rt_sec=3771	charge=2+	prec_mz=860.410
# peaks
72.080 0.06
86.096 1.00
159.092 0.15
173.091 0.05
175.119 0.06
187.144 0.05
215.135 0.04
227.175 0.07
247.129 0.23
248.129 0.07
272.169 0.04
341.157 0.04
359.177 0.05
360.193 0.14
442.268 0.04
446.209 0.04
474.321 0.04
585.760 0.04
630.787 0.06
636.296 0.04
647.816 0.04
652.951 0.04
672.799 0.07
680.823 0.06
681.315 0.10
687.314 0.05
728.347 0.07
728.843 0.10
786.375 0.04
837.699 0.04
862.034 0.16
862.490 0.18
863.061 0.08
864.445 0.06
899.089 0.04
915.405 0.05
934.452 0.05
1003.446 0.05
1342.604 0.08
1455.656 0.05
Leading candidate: ATWGGDVVESWATLLD
Probability correct: 0.90
Modified residues: none | Elemental formula: C78H114N18O26 | Explained intensity: 51% | Bond coverage: 6 of 15 | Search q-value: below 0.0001 | From protein: Transcriptional regulator MvaT, P16 subunit (PP_1366, Q88N50) | Protein positions: 110-125 | Organism: Pseudomonas putida | Precursor neutral mass: 1718.805 Da | Stretches of unproven order: A1-T2, G4-V7, S10-L14, L15-D16
Marked peaks: 72.08 [imm(V)], 86.10 [imm(L/I)], 159.09 [imm(W)], 173.09 [b2], 227.18 [int(LL)], 247.13 [y2], 341.16 [b3-H2O], 359.18 [b3], 687.31 [b7], 786.38 [b8], 915.41 [b9], 934.45 [y8], 1342.60 [b13-H2O]

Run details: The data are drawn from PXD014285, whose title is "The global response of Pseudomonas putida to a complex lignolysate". The sample was obtained from Pseudomonas putida KT2440. Pseudomonas putida KT2440 was grown on a lignin-derived liquor from sorghum biomass (BCD liquor) and on a model aromatic compound to compare global protein responses. Proteomics of cell pellets was compared across culture conditions and growth times. Conditions of this sample: strain: KT2440; material: cell pellet; time: 10 hours. The proteins had been digested by trypsin. The instrument was 6550 iFunnel Q-TOF LC/MS.